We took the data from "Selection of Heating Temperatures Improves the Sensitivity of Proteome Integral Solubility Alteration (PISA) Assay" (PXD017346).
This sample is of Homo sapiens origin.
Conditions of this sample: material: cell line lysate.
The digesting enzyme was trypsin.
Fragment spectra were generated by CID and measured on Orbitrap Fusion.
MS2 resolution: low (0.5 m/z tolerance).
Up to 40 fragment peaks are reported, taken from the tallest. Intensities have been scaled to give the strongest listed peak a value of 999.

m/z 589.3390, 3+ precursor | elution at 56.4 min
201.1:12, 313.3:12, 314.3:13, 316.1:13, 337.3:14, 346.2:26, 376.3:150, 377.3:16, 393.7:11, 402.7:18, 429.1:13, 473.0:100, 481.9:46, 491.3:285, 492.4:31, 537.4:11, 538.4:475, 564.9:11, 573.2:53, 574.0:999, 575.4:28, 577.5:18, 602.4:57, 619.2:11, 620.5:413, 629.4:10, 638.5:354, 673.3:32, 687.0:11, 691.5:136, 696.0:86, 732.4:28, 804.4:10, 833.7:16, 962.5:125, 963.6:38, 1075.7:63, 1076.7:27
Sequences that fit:
1. (+229.16)-LELFTELAEDK(+229.16) (99%)
Calculated mass: 1764.9915 Da
Error: +2.1 ppm
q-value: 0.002
Observed mass: 1764.995 Da
Peaks accounted for:
201.1:12 none, 313.3:12 none, 314.3:13 none, 316.1:13 none, 337.3:14 none, 346.2:26 y4^2, 376.3:150 y1, 377.3:16 y1 13C, 393.7:11 none, 402.7:18 none, 429.1:13 none, 473.0:100 b6-H2O^2, 481.9:46 b6^2, 491.3:285 y2, 492.4:31 y2 13C, 537.4:11 none, 538.4:475 b7^2, 564.9:11 none, 573.2:53 none, 574.0:999 b8^2, 575.4:28 none, 577.5:18 none, 602.4:57 y3-H2O, 619.2:11 none, 620.5:413 y3, 629.4:10 none, 638.5:354 b9^2, 673.3:32 y4-H2O, 687.0:11 none, 691.5:136 y4, 696.0:86 b10^2, 732.4:28 b4, 804.4:10 none, 833.7:16 none, 962.5:125 b6, 963.6:38 b6 13C, 1075.7:63 b7, 1076.7:27 b7 13C